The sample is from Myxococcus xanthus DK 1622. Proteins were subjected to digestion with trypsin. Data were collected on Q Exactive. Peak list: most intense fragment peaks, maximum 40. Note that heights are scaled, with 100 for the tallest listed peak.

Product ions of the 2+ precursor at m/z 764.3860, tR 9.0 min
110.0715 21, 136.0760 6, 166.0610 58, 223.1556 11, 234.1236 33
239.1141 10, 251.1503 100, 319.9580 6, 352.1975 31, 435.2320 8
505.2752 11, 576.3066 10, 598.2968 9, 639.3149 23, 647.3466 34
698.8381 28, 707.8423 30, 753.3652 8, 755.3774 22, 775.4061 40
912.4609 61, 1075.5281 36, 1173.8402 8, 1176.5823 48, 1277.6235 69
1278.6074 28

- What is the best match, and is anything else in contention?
  IHTTYHQAATATGR
Assignment confidence: 0.99
Not ruled out: none found

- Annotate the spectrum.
  505.2752 = y5 | 576.3066 = y6 | 647.3466 = y7 | 775.4061 = y8 | 912.4609 = y9 | 1075.5281 = y10 | 1176.5823 = y11 | 1277.6235 = y12 | 639.3149 = y12 2+ | 707.8423 = y13 2+ | 251.1503 = b2 | 352.1975 = b3 | 753.3652 = b6 | 598.2968 = b11 2+ | 698.8381 = y13-H2O 2+ | 435.2320 = b4-H2O | 223.1556 = a2 | 755.3774 = p-H2O 2+ | 239.1141 = int(HT) | 110.0715 = H immonium | 136.0760 = Y immonium

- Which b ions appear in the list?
  b2, b3, b6 and b11.

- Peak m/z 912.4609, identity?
  m/z 912.4609 is identified as y9, representing the last 9 residues (HQAATATGR), charge 1+.